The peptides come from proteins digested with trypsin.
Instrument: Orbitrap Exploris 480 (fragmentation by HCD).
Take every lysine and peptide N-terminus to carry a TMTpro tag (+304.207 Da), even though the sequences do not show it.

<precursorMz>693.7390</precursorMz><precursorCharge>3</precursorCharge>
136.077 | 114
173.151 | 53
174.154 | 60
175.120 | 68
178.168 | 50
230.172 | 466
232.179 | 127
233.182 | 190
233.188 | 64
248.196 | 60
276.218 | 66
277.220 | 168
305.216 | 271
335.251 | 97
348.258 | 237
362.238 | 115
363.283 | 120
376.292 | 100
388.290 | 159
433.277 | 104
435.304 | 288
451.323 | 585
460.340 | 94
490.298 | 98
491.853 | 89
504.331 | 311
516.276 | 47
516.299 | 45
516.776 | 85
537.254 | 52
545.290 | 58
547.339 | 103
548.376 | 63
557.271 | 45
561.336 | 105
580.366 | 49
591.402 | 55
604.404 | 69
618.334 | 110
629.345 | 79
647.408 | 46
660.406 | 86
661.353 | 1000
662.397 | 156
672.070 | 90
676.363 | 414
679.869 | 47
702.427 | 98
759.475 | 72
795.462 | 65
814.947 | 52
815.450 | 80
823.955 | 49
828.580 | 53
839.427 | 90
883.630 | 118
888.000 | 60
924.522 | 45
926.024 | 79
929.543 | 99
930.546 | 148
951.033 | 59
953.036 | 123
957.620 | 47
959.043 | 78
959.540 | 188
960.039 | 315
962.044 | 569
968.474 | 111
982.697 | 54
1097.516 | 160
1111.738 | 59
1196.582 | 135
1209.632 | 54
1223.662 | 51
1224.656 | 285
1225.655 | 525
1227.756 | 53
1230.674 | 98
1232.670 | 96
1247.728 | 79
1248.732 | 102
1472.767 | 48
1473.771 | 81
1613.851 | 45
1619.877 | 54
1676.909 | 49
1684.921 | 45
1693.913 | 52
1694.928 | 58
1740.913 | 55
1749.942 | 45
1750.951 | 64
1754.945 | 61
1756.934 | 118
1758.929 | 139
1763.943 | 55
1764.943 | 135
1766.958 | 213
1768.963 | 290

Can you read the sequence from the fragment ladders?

The precursor has m/z 693.7390 and charge 3+, which gives a neutral mass of 2078.195 Da.

y ions in order from the C-terminus, measured from water plus a proton (19.018):
y1 451.323: +432.305 = K(+304.21)
y2 883.630: +432.307 = K(+304.21)
y3 982.697: +99.067 = V
y4 1111.738: +129.041 = E
From: last y ion; to: whole peptide (MH+); difference: 967.46 = a gap that this step does not resolve

From the N-terminus, the b series, with one proton (1.007) as its origin:
b1 362.238: +361.231 = G with the terminal +304.21
b2 490.298: +128.060 = Q
b3 561.336: +71.038 = A
b4 676.363: +115.027 = D
b5 839.427: +163.064 = Y
b6 968.474: +129.047 = E
b7 1097.516: +129.042 = E
b8 1196.582: +99.066 = V
Difference between MH+ less water and the last b ion: 864.61 = maybe K(+304.21) + K(+304.21)

The peptide assignment is GQADYEEVKK, for which the calculated mass is 2078.183 Da.

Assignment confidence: 0.99
Fragment annotation: 136.08 is immonium Y, 305.22 is cleaved tag, 362.24 is b1, 451.32 is y1, 490.30 is b2, 491.85 is y3^2, 561.34 is b3, 676.36 is b4, 702.43 is y6^2, 795.46 is y8^2, 814.95 is b9^2, 815.45 is b9^2 iso1, 839.43 is b5, 883.63 is y2, 968.47 is b6, 982.70 is y3, 1097.52 is b7, 1111.74 is y4, 1196.58 is b8